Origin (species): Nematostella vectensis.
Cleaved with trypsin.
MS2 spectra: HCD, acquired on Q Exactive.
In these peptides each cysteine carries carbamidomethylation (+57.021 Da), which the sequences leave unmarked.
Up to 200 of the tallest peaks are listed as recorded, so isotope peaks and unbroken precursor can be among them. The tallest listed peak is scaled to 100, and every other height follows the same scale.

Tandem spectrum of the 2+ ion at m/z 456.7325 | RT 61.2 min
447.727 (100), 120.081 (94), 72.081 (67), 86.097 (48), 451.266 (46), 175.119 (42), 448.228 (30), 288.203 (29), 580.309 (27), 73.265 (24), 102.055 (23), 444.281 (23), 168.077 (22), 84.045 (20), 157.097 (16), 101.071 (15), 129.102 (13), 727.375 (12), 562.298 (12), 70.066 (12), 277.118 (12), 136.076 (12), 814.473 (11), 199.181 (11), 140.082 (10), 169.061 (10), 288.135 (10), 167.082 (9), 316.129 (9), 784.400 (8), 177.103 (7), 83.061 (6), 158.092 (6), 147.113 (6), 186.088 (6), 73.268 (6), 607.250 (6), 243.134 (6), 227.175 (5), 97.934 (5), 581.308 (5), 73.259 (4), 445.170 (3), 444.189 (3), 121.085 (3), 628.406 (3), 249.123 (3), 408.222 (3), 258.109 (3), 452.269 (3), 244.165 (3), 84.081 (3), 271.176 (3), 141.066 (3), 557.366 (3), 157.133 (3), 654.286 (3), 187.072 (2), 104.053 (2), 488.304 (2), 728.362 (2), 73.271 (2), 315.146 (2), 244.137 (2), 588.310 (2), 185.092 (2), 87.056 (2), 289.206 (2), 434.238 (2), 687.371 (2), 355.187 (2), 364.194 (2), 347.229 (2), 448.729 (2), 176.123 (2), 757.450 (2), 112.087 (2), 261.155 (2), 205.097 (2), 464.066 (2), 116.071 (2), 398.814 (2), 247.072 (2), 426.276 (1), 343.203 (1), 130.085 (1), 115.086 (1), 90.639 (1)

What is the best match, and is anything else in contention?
{"QGFEYIR": "99%"}

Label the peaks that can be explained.
84.045 is immonium E-H2O, 86.097 is immonium L/I, 101.071 is a1, 102.055 is immonium E, 112.087 is immonium R-NH3, 120.081 is immonium F, 121.085 is immonium F isotope, 136.076 is immonium Y, 158.092 is a2, 168.077 is b2-H2O, 169.061 is b2-NH3, 175.119 is y1, 176.123 is y1 isotope, 177.103 is GF-CO internal, 186.088 is b2, 205.097 is GF internal, 249.123 is FE-CO internal, 271.176 is y2-NH3, 277.118 is FE internal, 288.203 is y2, 289.206 is y2 isotope, 315.146 is b3-H2O, 316.129 is b3-NH3, 355.187 is y5-H2O++, 364.194 is y5++, 434.238 is y3-NH3, 444.189 is b4-H2O, 445.170 is b4-NH3, 447.727 is precursor-H2O++, 448.228 is precursor-H2O++ isotope, 448.729 is precursor-H2O++ 2nd isotope, 451.266 is y3, 452.269 is y3 isotope, 562.298 is y4-H2O, 580.309 is y4, 581.308 is y4 isotope, 607.250 is b5-H2O, 727.375 is y5, 784.400 is y6
Likely also present: VGEALPSIK, 2+, precursor 457.27. Ions: 147.113 is y1, 157.097 is b2, 347.229 is y3, 444.281 is y4, 557.366 is y5, 628.406 is y6, 757.450 is y7